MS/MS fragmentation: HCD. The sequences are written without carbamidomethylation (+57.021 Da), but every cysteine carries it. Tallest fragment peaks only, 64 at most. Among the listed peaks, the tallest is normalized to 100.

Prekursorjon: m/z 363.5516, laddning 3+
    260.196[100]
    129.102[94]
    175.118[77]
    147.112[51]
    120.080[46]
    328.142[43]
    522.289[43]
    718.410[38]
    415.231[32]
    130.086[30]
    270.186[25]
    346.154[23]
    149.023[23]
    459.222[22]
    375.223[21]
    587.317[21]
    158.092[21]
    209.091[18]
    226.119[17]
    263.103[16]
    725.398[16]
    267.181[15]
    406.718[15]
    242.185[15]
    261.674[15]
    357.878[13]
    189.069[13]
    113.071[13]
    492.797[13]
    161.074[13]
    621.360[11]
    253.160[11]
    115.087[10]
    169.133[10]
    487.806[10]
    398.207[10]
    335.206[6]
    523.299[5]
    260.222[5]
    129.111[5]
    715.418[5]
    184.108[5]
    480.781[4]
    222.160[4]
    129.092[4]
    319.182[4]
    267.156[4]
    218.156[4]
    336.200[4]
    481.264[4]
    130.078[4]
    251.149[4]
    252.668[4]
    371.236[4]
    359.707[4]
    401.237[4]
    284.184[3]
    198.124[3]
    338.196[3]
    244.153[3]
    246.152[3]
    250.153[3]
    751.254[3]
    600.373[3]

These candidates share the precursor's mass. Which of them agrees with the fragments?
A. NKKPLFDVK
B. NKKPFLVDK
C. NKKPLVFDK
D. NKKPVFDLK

Result: D, NKKPVFDLK. b and y ions with a match: 6 for A, 6 for B, 6 for C and 11 for D.

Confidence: 0.99
What each peak is: 147.112 -> y1 | 260.196 -> y2 | 375.223 -> y3 | 522.289 -> y4 | 621.360 -> y5 | 718.410 -> y6 | 359.707 -> y6++ | 487.806 -> y8++ | 371.236 -> b3 | 284.184 -> b5++ | 415.231 -> b7++ | 129.102 -> y1-H2O | 130.086 -> y1-NH3 | 242.185 -> y2-H2O | 226.119 -> b2-NH3 | 113.071 -> b2-H2O++ | 406.718 -> b7-NH3++ | 357.878 -> precursor-NH3+++ | 263.103 -> FD internal | 459.222 -> PVFD internal | 120.080 -> Imm-F